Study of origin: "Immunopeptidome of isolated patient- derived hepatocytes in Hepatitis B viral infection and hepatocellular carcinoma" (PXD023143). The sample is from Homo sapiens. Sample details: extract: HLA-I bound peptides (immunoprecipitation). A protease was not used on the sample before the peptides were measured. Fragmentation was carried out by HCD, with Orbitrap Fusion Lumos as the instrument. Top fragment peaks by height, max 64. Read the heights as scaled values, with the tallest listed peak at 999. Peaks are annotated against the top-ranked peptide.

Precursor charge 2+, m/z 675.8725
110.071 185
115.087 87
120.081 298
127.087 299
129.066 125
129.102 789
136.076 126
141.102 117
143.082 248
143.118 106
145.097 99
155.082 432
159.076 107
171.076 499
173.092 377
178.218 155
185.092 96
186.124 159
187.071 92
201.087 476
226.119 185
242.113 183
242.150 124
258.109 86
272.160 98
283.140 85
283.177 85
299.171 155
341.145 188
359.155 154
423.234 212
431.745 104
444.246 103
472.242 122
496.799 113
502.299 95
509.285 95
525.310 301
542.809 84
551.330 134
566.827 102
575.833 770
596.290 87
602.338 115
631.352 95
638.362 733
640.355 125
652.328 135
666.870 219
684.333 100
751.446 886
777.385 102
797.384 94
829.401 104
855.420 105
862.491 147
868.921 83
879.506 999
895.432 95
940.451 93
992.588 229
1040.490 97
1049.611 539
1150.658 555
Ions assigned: {"120.081": "F immonium", "159.076": "TG internal", "173.092": "a2", "201.087": "b2", "242.150": "LQ internal", "272.160": "TGL internal", "299.171": "GLQ internal", "341.145": "b4-H2O", "359.155": "b4", "423.234": "y3", "431.745": "y7-NH3++", "444.246": "a5", "472.242": "b5", "496.799": "y8++", "525.310": "y9++", "542.809": "b10++", "551.330": "y4", "566.827": "y10-H2O++", "575.833": "y10++", "631.352": "y11-H2O++", "638.362": "y5", "640.355": "y11++", "666.870": "parent-H2O++", "751.446": "y6", "879.506": "y7", "992.588": "y8", "1049.611": "y9", "1150.658": "y10"}
Possible peptides:
- AETGLQLSKRTF (confident)
Calculated mass: 1349.7303 Da
Intensity explained: 59%
Backbone bonds with an ion: 10 of 11
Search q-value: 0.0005
Observed mass: 1349.730 Da
Stretches of unproven order: T11-F12